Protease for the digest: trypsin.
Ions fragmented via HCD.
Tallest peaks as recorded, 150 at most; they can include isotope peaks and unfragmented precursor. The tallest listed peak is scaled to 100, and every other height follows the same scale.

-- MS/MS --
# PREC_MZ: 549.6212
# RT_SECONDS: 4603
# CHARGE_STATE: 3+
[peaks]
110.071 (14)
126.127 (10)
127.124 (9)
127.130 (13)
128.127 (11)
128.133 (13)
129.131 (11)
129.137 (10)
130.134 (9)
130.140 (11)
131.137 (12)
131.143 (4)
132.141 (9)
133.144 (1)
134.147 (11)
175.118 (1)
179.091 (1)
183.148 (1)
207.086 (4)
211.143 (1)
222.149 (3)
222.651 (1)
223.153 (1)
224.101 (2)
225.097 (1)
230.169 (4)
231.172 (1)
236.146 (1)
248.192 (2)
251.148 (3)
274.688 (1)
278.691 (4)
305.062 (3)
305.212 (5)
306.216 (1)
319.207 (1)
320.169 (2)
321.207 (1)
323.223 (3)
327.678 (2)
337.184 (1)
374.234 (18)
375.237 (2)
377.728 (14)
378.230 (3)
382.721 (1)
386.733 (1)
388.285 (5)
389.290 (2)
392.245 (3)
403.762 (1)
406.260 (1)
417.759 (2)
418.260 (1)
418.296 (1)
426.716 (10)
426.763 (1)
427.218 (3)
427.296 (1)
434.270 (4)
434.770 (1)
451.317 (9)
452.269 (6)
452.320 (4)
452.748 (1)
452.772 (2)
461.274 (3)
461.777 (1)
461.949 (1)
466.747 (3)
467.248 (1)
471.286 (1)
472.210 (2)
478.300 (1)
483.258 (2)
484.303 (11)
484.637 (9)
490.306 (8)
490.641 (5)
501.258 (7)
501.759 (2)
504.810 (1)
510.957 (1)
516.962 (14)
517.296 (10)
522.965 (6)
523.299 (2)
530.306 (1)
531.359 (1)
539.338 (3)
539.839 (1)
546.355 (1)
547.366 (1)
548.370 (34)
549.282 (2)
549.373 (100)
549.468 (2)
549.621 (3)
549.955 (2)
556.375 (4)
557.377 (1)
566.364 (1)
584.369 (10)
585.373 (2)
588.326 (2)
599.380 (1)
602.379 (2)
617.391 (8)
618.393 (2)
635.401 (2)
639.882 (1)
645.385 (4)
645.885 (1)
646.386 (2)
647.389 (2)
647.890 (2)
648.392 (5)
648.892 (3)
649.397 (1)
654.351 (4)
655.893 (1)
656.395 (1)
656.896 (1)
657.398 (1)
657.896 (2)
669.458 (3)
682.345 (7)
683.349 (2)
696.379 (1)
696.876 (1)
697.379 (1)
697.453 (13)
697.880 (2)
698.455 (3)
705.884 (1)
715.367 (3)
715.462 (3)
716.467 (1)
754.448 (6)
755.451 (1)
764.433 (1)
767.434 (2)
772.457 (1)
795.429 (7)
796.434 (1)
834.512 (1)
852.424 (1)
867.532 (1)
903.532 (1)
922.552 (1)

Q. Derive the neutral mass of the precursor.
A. From (m/z − 1.00728) × 3 we get 1645.842 Da.

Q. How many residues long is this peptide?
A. Residues: 8.

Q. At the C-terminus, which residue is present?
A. K, lysine.

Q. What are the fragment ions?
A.
y1+ 451.317
y2++ 274.688
y3+ 715.367
y4+ 852.424
y4++ 426.716
y5++ 483.258
y7++ 588.326
b1+ 472.210
b3+ 682.345
b4+ 795.429
b5++ 466.747
y3-H3PO4+ 617.391
y4-H3PO4+ 754.448
y4-H3PO4++ 377.728
y5-H3PO4+ 867.532
y5-H3PO4++ 434.270
y7-H3PO4++ 539.338
b2-H3PO4+ 471.286
b3-H3PO4+ 584.369
b4-H3PO4+ 697.453
b5-H3PO4+ 834.512
b5-H3PO4++ 417.759
b6-H3PO4++ 501.258
a3+ 654.351
a4+ 767.434
parent-H3PO4+++ 516.962
parent+++ 549.621
internal PI-CO 183.148
internal PI 211.143
internal IH-CO 223.153
internal IH 251.148
internal HS(ph) 305.062
immonium H 110.071
tag ion 305.212
reporter ion 126.127
reporter ion 127.124
reporter ion 127.130
reporter ion 128.127
reporter ion 128.133
reporter ion 129.131
reporter ion 129.137
reporter ion 130.134
reporter ion 130.140
reporter ion 131.137
reporter ion 131.143
reporter ion 132.141
reporter ion 133.144
reporter ion 134.147
tag ion isotope 306.216
y4-H3PO4++ isotope 378.230
b5-H3PO4++ isotope 418.260
y4++ isotope 427.218
y5-H3PO4++ isotope 434.770
y1+ isotope 452.320
b5++ isotope 467.248
b6-H3PO4++ isotope 501.759
parent-H3PO4+++ isotope 517.296
y7-H3PO4++ isotope 539.839
parent+++ isotope 549.955
b3-H3PO4+ isotope 585.373
y3-H3PO4+ isotope 618.393
b3+ isotope 683.349
b4-H3PO4+ isotope 698.455
y4-H3PO4+ isotope 755.451
b4+ isotope 796.434

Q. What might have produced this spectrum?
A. (tmtpro)-S(ph)PIIHS(ph)PK(tmtpro) (99%)

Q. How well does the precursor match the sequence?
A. The error is -4.4 ppm relative to the theoretical m/z of 549.6236.

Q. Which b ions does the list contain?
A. b1, b3, b4 and b5.

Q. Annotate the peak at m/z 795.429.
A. The peak at m/z 795.429 is assigned to b4+, which represents the first 4 residues (SPII), charge 1+.

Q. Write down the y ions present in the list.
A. y1, y2, y3, y4, y5 and y7.